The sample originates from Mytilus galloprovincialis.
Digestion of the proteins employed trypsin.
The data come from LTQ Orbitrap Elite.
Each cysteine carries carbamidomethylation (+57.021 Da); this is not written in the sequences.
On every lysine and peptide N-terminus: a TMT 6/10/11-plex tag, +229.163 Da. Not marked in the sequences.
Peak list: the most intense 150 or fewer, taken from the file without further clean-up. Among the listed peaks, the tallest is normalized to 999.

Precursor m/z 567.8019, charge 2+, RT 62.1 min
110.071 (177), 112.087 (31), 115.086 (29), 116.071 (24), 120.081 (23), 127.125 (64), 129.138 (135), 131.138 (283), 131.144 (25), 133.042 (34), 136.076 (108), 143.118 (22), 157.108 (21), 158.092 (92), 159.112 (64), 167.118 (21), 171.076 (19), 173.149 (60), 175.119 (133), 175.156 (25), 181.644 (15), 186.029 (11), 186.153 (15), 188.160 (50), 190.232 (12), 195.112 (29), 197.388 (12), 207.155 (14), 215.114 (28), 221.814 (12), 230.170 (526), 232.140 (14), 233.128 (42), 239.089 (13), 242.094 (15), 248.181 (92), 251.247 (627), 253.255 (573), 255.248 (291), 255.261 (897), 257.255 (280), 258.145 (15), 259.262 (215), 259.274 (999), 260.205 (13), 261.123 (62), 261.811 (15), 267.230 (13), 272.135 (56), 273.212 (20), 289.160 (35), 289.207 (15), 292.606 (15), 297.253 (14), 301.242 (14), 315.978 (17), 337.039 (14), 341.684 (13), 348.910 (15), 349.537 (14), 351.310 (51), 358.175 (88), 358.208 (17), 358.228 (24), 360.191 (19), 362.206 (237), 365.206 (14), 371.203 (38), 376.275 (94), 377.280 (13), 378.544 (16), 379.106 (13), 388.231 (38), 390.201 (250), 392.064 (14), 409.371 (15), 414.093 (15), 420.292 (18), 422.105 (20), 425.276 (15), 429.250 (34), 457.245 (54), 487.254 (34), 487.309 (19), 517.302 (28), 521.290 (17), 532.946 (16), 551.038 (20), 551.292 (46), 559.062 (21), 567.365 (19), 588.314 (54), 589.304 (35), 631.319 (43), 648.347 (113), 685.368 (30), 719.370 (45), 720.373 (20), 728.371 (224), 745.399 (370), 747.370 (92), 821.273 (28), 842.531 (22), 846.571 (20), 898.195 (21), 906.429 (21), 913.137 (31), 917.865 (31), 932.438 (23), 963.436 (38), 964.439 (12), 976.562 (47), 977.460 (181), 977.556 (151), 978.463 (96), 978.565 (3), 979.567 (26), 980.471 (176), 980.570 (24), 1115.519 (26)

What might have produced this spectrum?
{"CPPYVGGR": "firm"}

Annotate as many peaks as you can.
175.119 [y1]; 232.140 [y2]; 289.160 [y3]; 388.231 [y4]; 551.292 [y5]; 648.347 [y6]; 745.399 [y7]; 390.201 [b1]; 487.254 [b2]; 747.370 [b4]; 157.108 [y1-H2O]; 158.092 [y1-NH3]; 215.114 [y2-NH3]; 272.135 [y3-NH3]; 371.203 [y4-NH3]; 631.319 [y6-NH3]; 728.371 [y7-NH3]; 362.206 [a1]; 719.370 [a4]; 358.175 [int PPY]; 360.191 [int PYV]; 457.245 [int PPYV]; 112.087 [immonium R-NH3]; 133.042 [immonium C(cam)]; 136.076 [immonium Y]; 230.170 [whole tag]; 127.125 [reporter]; 129.138 [reporter]; 131.138 [reporter]; 131.144 [reporter]; 720.373 [a4 13C]